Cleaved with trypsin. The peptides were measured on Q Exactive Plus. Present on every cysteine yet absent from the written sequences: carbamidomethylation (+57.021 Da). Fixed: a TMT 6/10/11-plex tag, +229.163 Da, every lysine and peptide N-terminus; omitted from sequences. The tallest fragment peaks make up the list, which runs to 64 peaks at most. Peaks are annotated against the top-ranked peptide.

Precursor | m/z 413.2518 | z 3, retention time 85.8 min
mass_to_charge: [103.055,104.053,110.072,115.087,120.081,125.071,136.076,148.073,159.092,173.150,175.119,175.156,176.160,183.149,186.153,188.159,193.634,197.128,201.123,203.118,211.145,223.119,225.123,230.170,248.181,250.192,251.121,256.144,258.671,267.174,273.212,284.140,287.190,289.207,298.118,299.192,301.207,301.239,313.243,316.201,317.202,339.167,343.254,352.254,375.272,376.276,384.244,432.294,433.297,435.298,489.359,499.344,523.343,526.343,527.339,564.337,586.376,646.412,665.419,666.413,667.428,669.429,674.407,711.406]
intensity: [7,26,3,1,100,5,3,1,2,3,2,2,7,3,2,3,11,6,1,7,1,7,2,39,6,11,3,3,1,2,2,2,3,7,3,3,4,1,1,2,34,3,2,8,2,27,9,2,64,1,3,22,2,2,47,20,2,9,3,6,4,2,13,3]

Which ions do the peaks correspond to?
376.28 y1
433.30 y2
564.34 y3
711.41 y4
317.20 b1
527.34 b3
674.41 b4
289.21 a1
499.34 a3
646.41 a4
183.15 int PL-CO
211.15 int PL
104.05 imm. M
120.08 imm. F
230.17 intact tag

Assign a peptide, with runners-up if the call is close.
1. SPLFMGK, 95%

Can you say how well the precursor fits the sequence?
Taking 413.2508 as the calculated m/z, the error equals +2.4 ppm.

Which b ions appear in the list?
b1, b3 and b4.

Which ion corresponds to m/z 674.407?
The ion at m/z 674.407 is b4, corresponding to the first 4 residues (SPLF), charge 1+.

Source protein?
Serpin family A member 11 (A0A8C0N365), residues 493 to 499 (shared; other genes: 2).